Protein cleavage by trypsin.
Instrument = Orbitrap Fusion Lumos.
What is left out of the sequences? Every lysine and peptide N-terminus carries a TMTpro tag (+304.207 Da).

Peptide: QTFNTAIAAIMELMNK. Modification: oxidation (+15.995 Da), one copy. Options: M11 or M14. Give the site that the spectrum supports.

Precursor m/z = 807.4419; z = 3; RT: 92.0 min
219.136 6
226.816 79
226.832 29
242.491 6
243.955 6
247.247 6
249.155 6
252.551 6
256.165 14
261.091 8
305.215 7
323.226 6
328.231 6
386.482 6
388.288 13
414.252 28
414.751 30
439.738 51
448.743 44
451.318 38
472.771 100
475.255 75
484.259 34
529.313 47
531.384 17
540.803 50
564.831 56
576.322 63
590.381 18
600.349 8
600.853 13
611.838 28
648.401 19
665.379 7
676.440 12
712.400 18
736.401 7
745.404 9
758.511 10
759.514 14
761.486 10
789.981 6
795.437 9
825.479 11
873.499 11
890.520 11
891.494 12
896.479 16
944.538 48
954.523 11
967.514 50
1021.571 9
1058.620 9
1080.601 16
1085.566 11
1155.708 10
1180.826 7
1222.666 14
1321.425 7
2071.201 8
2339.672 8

The answer is M14, corresponding to QTFNTAIAAIMELM[Oxidation]NK. The modification must be on M14, not on M11, to fit y3 at 712.400, y4 at 825.479 and y5 at 954.523.

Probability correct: 99%
Identified fragments:
m/z 967.51: b6
m/z 451.32: y1
m/z 648.40: y3-CH4SO
m/z 712.40: y3
m/z 1080.60: b7
m/z 896.48: b5
m/z 1222.67: b9
m/z 954.52: y5
m/z 825.48: y4
m/z 1085.57: y6
m/z 890.52: y5-CH4SO
m/z 761.49: y4-CH4SO
m/z 1021.57: y6-CH4SO
m/z 795.44: b4
m/z 305.22: cleaved tag